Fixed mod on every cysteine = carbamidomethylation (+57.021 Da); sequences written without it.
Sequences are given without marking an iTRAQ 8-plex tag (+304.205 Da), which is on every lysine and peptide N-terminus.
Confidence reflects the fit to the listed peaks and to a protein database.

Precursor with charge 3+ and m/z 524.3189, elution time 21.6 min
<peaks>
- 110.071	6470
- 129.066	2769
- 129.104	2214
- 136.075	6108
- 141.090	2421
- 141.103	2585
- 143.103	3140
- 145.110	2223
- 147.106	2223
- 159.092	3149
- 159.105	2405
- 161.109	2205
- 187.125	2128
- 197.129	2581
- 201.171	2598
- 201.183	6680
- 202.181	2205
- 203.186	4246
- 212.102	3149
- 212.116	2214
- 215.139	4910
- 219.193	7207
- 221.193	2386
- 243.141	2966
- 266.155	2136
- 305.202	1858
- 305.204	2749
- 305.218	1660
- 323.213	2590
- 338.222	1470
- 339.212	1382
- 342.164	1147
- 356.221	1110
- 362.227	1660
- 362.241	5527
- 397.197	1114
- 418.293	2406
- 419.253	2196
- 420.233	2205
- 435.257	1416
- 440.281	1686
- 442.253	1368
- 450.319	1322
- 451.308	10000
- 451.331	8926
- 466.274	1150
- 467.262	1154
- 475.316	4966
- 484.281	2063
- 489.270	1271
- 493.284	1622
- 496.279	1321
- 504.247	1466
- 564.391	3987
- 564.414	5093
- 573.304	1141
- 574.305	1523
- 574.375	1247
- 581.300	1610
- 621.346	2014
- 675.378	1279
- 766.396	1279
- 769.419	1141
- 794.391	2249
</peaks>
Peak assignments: -
Call: unidentified

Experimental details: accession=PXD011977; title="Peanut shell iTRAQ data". Sample from Arachis hypogaea. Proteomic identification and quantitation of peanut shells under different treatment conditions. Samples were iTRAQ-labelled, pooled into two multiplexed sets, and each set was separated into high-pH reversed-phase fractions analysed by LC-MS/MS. Sample details: run type: fraction series; material: shell; extract: high-pH reversed-phase peptide fraction; itraq channels: mixed treatment conditions. Enzymatic digestion was performed using trypsin. Which instrument? TripleTOF 5600.